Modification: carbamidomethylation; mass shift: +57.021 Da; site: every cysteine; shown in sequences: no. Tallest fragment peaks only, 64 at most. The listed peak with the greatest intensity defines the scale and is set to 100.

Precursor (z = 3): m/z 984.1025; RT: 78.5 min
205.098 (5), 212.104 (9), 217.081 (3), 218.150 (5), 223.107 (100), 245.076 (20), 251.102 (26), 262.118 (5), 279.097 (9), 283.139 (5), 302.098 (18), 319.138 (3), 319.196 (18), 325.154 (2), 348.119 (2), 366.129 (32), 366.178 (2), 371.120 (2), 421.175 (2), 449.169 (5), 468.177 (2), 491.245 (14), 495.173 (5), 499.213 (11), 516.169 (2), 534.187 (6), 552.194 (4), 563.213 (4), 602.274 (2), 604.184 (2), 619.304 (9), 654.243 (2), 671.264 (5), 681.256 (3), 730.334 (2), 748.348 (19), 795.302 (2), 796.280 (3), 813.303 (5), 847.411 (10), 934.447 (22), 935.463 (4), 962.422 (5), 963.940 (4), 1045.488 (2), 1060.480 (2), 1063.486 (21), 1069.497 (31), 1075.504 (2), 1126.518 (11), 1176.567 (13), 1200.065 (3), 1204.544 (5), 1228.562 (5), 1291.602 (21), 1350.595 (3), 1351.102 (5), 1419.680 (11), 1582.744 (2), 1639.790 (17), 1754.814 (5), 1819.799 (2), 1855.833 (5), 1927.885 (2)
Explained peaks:
  218.15 y2
  319.20 y3
  491.25 y5
  619.30 y6
  748.35 y7
  847.41 y8
  934.45 y9
  1063.49 y10
  1176.57 y11
  1291.60 y12
  1419.68 y13
  1582.74 y14
  1639.79 y15
  1754.81 y16
  1855.83 y17
  963.94 y18 2+
  1069.50 y20 2+
  1126.52 y21 2+
  1200.07 y22 2+
  1228.56 y23 2+
  1350.60 y25 2+
  251.10 b2
  366.13 b3
  495.17 b4
  552.19 b5
  813.30 b7
  602.27 y6-NH3
  730.33 y7-H2O
  1045.49 y10-H2O
  1060.48 y20-H2O 2+
  348.12 b3-H2O
  534.19 b5-H2O
  681.26 b6-H2O
  795.30 b7-H2O
  796.28 b7-NH3
  223.11 a2
  205.10 internal GF
  212.10 internal NP
  217.08 internal TD
  245.08 internal DE
  262.12 internal FN
  279.10 internal YD
  283.14 internal PNA
  302.10 internal DEG
  319.14 internal GFN
  449.17 internal DEGF
  499.21 internal PNATD
  1351.10 y25 2+ 13C
What it could be: {"SYDEGFNPNATDGYKDIESVEQGDTAK": 0.99}
PTMs: none
Chemical formula: C125H184N32O51
Monoisotopic mass: 2949.2788 Da
Error: +2.3 ppm
Backbone bonds with an ion: 22 of 26
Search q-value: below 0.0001
Observed mass: 2949.286 Da
Residues the ladder does not order: S1-Y2, P8-N9, G23-D24, A26-K27

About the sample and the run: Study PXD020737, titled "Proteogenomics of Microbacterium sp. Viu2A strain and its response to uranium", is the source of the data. Sample origin: Microbacterium sp. The sample: strain: Viu2A. The proteins underwent trypsin digestion. Data were collected on Q Exactive HF.